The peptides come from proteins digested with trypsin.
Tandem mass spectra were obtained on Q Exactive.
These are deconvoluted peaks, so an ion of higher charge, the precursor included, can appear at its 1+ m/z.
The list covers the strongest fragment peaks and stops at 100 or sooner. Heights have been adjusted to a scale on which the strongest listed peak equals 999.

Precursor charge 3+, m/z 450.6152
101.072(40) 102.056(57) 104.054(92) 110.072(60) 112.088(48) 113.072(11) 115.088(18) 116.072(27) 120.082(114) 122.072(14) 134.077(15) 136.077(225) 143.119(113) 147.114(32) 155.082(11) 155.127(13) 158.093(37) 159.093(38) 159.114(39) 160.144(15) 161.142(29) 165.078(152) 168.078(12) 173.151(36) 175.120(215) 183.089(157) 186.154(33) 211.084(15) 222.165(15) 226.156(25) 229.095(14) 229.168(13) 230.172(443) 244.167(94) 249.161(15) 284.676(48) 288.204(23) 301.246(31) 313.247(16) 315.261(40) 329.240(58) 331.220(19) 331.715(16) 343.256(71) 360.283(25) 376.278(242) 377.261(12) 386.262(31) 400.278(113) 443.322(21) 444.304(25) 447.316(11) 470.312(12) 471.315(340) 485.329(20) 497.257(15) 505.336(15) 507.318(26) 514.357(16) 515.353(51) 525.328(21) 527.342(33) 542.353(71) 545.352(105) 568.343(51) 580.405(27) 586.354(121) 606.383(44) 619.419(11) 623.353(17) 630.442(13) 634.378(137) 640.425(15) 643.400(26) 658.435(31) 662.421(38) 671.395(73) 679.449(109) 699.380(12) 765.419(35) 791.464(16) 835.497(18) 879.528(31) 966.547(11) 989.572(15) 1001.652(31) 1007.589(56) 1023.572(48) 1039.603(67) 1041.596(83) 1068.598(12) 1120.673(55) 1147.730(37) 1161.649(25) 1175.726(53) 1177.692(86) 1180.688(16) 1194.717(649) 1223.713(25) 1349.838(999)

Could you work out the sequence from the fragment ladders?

Precursor m/z 450.6152, charge 3+, neutral mass 1348.824 Da.

y series, read from the C-terminus, starting from water plus a proton (19.018):
y1 175.120: +156.102 = R
y3 679.449: +504.329 = possibly F + K(+229.16)
y5 879.528: +200.079 = possibly A + E
y6 1007.589: +128.061 = Q
What remains between the final y ion and the whole peptide (MH+)? 342.24 = L/I with the terminal +229.16

Reading from the N-terminal end, the b series starts at a proton (1.007):
b1 343.256: +342.249 = L/I with the terminal +229.16
b2 471.315: +128.059 = Q
b3 542.353: +71.038 = A
b4 671.395: +129.042 = E
b6 1175.726: +504.331 = possibly F + K(+229.16)
Final b -> MH+ less water: 156.09 = R

Putting the steps together: [+229.1629]-LQAE<504.331>R. This is not a full sequence. L stands for leucine or isoleucine, which have the same mass.

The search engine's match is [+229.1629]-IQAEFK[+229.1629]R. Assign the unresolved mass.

FK[+229.1629] weighs 504.326, for the gap of 504.331.
Calculated mass 1348.823 Da; observed 1348.824 Da.

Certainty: 95%
Explained peaks:
y1: 175.120
y3: 679.449
y5: 879.528
y6: 1007.589
b1: 343.256
b2: 471.315
b3: 542.353
b4: 671.395
b6: 1175.726
y1-NH3: 158.093
y2-NH3: 515.353
y3-NH3: 662.421
y3-NH3^2: 331.715
y4-NH3: 791.464
y6-H2O: 989.572
b3-NH3: 525.328
a1: 315.261
a2: 443.322
a3: 514.357
a4: 643.400
a6: 1147.730
p: 1349.838
internal-EFK[+229.1629]: 634.378
Q immonium: 101.072
E immonium: 102.056
R-NH3 immonium: 112.088
F immonium: 120.082
intact tag: 230.172